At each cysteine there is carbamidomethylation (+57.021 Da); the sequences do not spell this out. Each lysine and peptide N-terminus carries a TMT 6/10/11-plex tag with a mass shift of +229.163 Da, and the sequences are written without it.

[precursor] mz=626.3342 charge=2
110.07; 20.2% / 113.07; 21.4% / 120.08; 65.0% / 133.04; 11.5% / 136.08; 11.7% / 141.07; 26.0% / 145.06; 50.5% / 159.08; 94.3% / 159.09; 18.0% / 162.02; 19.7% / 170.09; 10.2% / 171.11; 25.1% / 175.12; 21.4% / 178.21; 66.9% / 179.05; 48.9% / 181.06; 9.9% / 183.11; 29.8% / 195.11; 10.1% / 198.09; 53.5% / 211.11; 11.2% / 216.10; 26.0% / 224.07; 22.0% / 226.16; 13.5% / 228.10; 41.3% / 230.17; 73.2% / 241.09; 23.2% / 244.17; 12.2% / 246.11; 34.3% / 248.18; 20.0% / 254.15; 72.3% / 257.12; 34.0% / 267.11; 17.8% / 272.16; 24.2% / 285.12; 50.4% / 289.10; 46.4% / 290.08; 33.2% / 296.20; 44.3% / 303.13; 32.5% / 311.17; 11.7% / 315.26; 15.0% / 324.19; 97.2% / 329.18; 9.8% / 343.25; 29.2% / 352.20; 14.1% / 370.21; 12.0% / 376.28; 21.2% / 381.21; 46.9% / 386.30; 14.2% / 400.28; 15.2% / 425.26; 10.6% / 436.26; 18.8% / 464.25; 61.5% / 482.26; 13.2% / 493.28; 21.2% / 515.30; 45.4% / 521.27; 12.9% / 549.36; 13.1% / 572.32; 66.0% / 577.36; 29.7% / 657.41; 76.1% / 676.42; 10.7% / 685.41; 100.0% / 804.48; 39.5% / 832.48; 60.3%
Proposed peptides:
- LGDGLFLQC, secure
Formula: C53[13C]4H91N12[15N]O16S | Calculated mass: 1250.6532 Da | Error: +0.5 ppm | Share of listed intensity explained: 34% | Bond coverage: 7 of 8 | Observed mass: 1250.654 Da | Peptide ends: one end was not made by the enzyme | Order taken from the database: L7-Q8
Ions assigned:
* 120.08 = imm F
* 133.04 = imm C(cam)
* 179.05 = y1
* 230.17 = whole tag
* 289.10 = y2-H2O
* 290.08 = y2-NH3
* 315.26 = a1
* 343.25 = b1
* 400.28 = b2
* 515.30 = b3
* 572.32 = b4
* 657.41 = a5
* 685.41 = b5
* 804.48 = a6
* 832.48 = b6

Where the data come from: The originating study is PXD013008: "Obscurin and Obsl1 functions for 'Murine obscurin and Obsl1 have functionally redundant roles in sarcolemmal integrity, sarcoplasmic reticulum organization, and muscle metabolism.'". Sample origin: Mus musculus. Sample conditions: run type: fraction series; material: soleus muscle. Protein digestion was performed with trypsin. The instrument in this experiment was LTQ Orbitrap Elite; ions were fragmented by HCD.